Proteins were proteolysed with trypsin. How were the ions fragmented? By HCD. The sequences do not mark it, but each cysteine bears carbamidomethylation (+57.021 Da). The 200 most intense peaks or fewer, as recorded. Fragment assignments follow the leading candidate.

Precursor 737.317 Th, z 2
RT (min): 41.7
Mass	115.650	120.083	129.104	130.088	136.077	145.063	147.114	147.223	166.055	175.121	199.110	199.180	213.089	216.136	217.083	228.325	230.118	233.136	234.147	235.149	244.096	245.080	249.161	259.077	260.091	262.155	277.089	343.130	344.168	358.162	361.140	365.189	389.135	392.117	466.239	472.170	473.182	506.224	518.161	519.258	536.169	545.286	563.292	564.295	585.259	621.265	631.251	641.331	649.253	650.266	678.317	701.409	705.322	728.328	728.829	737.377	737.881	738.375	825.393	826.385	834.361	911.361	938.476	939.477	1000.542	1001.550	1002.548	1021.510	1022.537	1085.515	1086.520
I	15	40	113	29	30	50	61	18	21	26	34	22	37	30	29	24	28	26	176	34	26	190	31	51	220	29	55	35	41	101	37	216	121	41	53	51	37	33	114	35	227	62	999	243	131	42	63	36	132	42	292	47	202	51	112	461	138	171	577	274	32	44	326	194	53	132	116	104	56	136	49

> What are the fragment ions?
120.083  Imm-F
129.104  y1-H2O
130.088  y1-NH3
145.063  b2
147.114  y1
199.110  int(PT)
213.089  int(DP)
216.136  y2-H2O
217.083  int(DE-CO)
234.147  y2
235.149  y2 M+1
245.080  int(DE)
259.077  int(EM[Oxidation]-H2O)
260.091  b3
277.089  int(EM[Oxidation])
361.140  a4
365.189  y3
389.135  b4
392.117  int(DEM[Oxidation])
466.239  y4
472.170  b5-CH4SO
518.161  b5-H2O
536.169  b5
545.286  y5-H2O
563.292  y5
564.295  y5 M+1
585.259  b6-CH4SO
621.265  a6
631.251  b6-H2O
649.253  b6
678.317  y6
705.322  precursor-CH4SO(2+)
825.393  y7
911.361  b8
938.476  y8
939.477  y8 M+1
1021.510  y9-CH4SO
1085.515  y9
1086.520  y9 M+1

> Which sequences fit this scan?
{"SGDEM[Oxidation]IFDPTMSK": "99%"}

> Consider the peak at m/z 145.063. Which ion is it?
Identity of m/z 145.063: b2 - the first 2 residues (SG), charge 1+.

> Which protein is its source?
Eukaryotic translation initiation factor 2 subunit 2 (EIF2S2, P20042), residues 2 to 14.

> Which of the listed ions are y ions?
y1, y2, y3, y4, y5, y6, y7, y8 and y9.